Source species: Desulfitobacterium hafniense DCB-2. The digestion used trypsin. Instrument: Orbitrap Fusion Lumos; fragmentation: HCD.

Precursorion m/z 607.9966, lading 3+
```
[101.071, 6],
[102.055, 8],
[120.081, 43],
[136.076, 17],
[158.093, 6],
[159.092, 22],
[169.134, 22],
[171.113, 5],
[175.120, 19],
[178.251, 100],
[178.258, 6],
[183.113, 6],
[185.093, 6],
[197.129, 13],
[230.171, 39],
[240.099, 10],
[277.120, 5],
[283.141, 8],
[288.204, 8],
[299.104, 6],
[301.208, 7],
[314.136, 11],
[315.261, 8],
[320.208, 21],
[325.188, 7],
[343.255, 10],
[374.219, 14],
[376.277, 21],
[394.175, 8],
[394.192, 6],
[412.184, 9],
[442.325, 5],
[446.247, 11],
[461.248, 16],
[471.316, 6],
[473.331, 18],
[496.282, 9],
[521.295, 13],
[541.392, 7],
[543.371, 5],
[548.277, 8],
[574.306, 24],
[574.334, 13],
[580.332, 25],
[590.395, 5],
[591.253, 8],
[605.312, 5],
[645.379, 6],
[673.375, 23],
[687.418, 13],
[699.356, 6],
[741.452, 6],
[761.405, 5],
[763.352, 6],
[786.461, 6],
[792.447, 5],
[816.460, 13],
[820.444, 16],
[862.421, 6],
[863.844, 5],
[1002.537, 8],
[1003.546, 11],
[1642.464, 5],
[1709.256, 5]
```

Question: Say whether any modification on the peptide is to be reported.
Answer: Yes, as follows: a TMT 6/10/11-plex tag on the N-terminus.

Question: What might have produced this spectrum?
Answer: [TMT6plex]-SEQVFWELISQAR, probability 99%

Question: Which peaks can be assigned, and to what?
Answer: 120.081 (F immonium) | 230.171 (cleaved tag) | 574.306 (b3) | 673.375 (b4) | 159.092 (W immonium) | 175.120 (y1) | 820.444 (b5) | 461.248 (y4) | 374.219 (y3) | 816.460 (y7) | 687.418 (y6) | 574.334 (y5) | 446.247 (b2) | 1002.537 (y8) | 102.055 (E immonium) | 101.071 (Q immonium) | 158.093 (y1-NH3) | 645.379 (a4) | 792.447 (a5)

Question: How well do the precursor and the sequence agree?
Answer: Since the calculated m/z is 607.9947, the error works out to +3.1 ppm.

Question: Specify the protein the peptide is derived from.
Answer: Negative regulator of genetic competence (Dhaf_4102, B8FTL9), residues 37 to 49.